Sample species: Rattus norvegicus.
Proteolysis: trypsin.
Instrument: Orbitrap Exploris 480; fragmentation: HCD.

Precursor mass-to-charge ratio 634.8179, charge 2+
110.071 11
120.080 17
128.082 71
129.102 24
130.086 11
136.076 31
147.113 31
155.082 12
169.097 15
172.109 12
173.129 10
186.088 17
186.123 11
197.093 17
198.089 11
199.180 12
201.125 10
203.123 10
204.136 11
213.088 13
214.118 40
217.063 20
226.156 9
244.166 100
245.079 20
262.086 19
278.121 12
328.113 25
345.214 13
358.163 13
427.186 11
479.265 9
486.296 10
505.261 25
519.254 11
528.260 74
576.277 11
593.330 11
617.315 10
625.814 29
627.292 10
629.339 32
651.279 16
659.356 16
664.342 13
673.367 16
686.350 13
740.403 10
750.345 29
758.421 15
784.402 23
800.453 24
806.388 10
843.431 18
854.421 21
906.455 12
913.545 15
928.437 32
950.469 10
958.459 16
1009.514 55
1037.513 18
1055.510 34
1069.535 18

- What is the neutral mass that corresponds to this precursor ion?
  Evaluating 2 × (m/z − 1.00728) gives 1267.621 Da.

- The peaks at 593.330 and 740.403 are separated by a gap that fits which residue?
  Taking the difference yields 147.073, in agreement with phenylalanine (F), residue mass 147.068.

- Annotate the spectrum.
  imm F = 120.08; y1-H2O = 129.10; y1-NH3 = 130.09; y1 = 147.11; a2 = 172.11; y2-H2O = 226.16; y2 = 244.17; y3 = 345.21; y5 = 593.33; parent-H2O++ = 625.81; y6 = 740.40; y9 = 1069.54

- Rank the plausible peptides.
  QASQNFTFTPK
How sure: very high

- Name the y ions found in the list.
  y1, y2, y3, y5, y6 and y9.

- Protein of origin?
  Asparaginyl-tRNA synthetase (Nars2, A0A8I6A5J1), residues 332 to 342 (shared; other genes: 1).

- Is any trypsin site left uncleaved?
  Missed sites: 0.

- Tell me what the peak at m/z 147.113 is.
  m/z 147.113 is assigned as y1, that is, the last residue (K), charge 1+.